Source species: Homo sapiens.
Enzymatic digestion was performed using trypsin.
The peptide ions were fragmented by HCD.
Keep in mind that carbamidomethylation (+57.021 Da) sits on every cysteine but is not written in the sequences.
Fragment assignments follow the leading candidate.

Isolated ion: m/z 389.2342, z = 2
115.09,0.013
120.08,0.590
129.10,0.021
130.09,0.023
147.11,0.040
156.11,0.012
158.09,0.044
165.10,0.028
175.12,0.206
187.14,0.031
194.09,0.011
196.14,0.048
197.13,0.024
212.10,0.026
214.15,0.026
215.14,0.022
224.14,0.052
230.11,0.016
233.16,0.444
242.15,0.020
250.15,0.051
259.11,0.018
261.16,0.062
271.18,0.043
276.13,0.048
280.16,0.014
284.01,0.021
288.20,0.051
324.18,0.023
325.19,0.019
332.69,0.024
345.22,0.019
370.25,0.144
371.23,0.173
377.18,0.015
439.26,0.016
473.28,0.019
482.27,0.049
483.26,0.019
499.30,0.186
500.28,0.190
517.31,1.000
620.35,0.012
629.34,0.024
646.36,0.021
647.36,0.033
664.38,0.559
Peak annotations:
ion	m/z
y1 +R	175.12
y2 +L	288.20
y4 +QT	517.31
y5 +F	664.38
y5++	332.69
b2 +LF	261.16
y1-NH3	158.09
y2-NH3	271.18
y4-H2O	499.30
y4-NH3	500.28
y4-H2O++	250.15
y5-NH3	647.36
y5-NH3++	324.18
a2	233.16
int TL-CO	187.14
int TL-H2O	197.13
int QT-H2O	212.10
int TL	215.14
int QT	230.11
int FQ	276.13
int FQT	377.18
Imm-F	120.08
Interpretation: LFQTLR, probable, 90%
Elemental formula: C36H60N10O9
Intensity explained: 81%
Bonds covered: 4 of 5
Taxon: Homo sapiens
Order not fixed by the main ion series: Q3-T4